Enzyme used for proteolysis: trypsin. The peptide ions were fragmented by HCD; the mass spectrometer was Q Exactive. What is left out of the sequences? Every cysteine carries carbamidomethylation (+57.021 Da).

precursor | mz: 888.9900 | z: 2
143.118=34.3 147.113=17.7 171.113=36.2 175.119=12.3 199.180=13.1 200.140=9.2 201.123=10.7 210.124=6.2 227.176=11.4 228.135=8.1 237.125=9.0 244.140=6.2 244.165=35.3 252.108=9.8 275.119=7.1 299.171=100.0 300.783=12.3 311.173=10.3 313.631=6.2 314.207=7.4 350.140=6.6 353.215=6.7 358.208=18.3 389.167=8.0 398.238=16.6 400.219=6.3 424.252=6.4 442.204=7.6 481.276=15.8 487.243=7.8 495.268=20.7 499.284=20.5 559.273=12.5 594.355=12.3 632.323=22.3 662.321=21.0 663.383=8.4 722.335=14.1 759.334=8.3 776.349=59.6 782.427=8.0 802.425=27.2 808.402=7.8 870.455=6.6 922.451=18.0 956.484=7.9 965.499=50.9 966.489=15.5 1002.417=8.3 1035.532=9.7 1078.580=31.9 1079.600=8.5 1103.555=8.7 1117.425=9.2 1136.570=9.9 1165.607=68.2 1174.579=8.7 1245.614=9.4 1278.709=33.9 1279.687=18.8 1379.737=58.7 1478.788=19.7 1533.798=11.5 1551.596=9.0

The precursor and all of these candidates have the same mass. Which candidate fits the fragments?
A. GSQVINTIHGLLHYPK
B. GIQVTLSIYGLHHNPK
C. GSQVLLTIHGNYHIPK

Result: B, GIQVTLSIYGLHHNPK.

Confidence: 0.99
Peaks accounted for:
147.113	y1
244.165	y2
358.208	y3
495.268	y4
632.323	y5
802.425	y7
965.499	y8
1078.580	y9
1165.607	y10
1278.709	y11
1379.737	y12
1478.788	y13
171.113	b2
299.171	b3
398.238	b4
499.284	b5
1533.798	b14
481.276	b5-18
594.355	b6-18
143.118	a2
200.140	int(QV-28)
201.123	int(VT)
228.135	int(QV)
252.108	int(HN)
314.207	int(VTL)
389.167	int(HHN)